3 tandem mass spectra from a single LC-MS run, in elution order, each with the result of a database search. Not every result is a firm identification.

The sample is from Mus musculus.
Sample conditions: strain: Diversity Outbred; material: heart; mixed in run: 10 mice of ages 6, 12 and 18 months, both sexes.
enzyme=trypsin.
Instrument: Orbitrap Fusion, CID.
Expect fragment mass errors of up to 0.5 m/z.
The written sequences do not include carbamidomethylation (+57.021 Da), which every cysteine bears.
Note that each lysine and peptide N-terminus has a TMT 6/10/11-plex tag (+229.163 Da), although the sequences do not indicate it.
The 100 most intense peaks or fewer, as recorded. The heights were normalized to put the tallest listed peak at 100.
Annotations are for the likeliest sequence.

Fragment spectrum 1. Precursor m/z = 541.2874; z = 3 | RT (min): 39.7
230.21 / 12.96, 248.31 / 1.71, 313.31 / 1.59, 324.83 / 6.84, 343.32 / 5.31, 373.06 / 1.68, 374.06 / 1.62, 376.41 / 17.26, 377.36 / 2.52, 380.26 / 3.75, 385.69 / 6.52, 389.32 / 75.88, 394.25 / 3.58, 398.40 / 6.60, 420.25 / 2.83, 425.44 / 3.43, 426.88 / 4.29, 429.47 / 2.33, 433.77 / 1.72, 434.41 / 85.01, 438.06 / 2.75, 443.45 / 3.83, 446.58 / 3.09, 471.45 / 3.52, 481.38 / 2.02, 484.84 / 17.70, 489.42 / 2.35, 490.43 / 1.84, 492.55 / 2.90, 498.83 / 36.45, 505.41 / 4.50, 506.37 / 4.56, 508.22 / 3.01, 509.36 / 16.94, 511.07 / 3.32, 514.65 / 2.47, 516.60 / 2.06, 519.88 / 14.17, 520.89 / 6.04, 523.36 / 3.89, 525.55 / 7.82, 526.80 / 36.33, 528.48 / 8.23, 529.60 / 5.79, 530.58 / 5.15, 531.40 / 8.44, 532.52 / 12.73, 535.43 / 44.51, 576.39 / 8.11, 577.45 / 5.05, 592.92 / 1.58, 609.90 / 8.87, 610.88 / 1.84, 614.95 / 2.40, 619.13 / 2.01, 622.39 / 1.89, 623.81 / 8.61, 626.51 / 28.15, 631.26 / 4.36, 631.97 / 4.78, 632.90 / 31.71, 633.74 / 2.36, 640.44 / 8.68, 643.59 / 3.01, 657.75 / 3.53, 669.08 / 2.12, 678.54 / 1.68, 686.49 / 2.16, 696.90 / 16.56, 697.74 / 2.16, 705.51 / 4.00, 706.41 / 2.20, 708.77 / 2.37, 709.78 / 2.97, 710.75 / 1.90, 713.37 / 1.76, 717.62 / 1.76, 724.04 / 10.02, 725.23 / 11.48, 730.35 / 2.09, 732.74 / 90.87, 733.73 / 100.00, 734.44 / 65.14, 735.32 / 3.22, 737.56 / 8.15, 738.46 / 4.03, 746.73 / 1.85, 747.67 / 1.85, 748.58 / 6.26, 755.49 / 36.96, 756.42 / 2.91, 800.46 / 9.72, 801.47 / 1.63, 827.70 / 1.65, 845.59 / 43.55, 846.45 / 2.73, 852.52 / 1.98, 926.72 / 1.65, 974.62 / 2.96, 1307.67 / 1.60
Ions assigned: none made
Potential peptides: unassigned

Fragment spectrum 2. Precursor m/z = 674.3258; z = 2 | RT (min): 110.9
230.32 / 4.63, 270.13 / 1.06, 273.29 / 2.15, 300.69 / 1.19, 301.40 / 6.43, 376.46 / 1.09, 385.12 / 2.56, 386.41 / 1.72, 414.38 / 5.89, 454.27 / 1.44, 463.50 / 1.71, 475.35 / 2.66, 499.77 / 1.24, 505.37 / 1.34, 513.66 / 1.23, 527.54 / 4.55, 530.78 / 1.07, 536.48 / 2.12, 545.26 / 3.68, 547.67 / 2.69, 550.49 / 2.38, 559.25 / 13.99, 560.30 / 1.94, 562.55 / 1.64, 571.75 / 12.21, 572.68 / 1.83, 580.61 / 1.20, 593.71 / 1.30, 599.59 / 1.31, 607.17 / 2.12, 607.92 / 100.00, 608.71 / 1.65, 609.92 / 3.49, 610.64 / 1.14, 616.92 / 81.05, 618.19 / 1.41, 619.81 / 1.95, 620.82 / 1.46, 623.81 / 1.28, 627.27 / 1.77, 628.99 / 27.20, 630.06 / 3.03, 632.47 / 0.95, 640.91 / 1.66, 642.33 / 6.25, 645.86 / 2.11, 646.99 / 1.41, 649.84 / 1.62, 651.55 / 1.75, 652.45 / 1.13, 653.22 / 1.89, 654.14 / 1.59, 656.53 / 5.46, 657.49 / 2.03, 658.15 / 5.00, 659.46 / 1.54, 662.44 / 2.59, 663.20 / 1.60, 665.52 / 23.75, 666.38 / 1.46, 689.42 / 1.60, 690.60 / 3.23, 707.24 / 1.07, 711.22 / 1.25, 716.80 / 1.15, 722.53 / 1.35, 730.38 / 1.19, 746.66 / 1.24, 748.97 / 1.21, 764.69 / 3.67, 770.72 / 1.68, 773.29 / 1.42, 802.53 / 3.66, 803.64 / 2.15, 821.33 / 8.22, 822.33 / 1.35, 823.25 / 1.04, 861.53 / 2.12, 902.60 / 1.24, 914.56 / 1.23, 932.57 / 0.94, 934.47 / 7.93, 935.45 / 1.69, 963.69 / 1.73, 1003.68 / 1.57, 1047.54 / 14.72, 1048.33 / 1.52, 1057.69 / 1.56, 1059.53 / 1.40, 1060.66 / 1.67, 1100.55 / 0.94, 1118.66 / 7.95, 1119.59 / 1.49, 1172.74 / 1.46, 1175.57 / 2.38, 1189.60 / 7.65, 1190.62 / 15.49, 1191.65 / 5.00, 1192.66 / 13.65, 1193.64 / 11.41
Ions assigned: 273.29 a1; 301.40 b1; 385.12 y4; 414.38 b2; 527.54 b3; 545.26 y5; 658.15 y6; 662.44 a4; 665.52 prec-H2O²⁺; 690.60 b4; 803.64 b5; 821.33 y7; 822.33 y7 M+1; 934.47 y8; 935.45 y8 M+1; 1047.54 y9; 1192.66 b9; 1193.64 b9 M+1
Potential peptides:
#1 ALLYLCGGDD + a sodium ion in place of a proton (+21.982 Da) (site open)	0.90

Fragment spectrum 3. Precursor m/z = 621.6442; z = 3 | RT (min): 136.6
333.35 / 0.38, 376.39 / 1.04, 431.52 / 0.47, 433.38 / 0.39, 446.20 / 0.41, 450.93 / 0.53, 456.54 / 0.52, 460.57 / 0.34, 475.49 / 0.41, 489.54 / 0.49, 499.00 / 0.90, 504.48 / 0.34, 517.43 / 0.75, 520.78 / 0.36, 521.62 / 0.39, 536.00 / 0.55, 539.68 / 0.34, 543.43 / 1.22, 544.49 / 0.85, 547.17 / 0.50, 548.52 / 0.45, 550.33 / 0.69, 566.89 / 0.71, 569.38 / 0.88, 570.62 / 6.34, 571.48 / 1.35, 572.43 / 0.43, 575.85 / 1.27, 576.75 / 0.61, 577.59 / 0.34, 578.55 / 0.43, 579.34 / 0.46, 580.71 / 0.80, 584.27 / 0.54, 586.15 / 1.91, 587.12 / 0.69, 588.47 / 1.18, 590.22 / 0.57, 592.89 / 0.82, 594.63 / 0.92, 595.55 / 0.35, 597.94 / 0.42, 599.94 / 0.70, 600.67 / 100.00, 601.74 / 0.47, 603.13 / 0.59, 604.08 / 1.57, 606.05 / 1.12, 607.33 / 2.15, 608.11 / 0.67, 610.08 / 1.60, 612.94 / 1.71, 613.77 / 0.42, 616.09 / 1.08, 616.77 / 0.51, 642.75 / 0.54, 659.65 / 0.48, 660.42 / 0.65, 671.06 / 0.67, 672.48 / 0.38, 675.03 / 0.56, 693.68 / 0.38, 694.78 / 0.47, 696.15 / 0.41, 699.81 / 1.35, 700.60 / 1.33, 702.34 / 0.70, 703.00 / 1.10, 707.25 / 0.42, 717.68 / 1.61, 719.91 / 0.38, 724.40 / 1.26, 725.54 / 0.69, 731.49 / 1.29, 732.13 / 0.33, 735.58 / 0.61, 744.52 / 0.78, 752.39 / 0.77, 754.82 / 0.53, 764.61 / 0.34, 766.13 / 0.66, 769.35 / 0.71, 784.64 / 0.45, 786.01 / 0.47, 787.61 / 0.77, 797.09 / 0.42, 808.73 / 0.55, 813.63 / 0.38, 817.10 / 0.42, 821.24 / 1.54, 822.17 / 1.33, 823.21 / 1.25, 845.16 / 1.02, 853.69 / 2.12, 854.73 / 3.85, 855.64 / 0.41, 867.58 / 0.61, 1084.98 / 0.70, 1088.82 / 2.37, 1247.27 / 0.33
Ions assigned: 570.62 b9²⁺
Potential peptides:
#1 MVGVPAAFDM[+15.9949]MLTGR and a sodium ion in place of a proton (+21.982 Da), position not fixed by the fragments	0.20
#2 MVGVPAAFDMM[+15.9949]LTGR with a sodium ion in place of a proton (+21.982 Da) (unlocalised)	0.20